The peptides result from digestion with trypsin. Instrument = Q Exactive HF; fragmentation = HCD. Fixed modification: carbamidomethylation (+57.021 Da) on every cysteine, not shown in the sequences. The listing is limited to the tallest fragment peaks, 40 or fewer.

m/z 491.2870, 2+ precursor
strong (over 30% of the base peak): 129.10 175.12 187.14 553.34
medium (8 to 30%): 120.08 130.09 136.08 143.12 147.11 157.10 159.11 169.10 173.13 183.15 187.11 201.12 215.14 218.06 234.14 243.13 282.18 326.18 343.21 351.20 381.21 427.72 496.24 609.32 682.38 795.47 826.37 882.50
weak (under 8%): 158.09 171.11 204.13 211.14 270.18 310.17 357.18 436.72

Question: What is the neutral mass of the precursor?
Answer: 980.559 Da, calculated as (m/z − 1.00728) × 2.

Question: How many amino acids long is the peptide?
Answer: Peptide length = 9 residues.

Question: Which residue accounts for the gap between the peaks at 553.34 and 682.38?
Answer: The difference is 129.04, which corresponds to glutamate (E), residue mass 129.04.

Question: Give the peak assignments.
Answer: 158.09 = y1-NH3; 159.11 = a2; 169.10 = b2-H2O; 175.12 = y1; 187.11 = b2; 282.18 = b3-H2O; 326.18 = y3-NH3; 343.21 = y3; 553.34 = y5; 682.38 = y6; 795.47 = y7; 882.50 = y8

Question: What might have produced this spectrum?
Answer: VSLEPLPAR, probability 0.99

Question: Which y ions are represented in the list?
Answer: y1, y3, y5, y6, y7 and y8.

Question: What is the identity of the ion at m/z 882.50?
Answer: The ion y8 accounts for m/z 882.50: the last 8 residues (SLEPLPAR), charge 1+.

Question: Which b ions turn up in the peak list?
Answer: b2.

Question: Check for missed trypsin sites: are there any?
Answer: None present.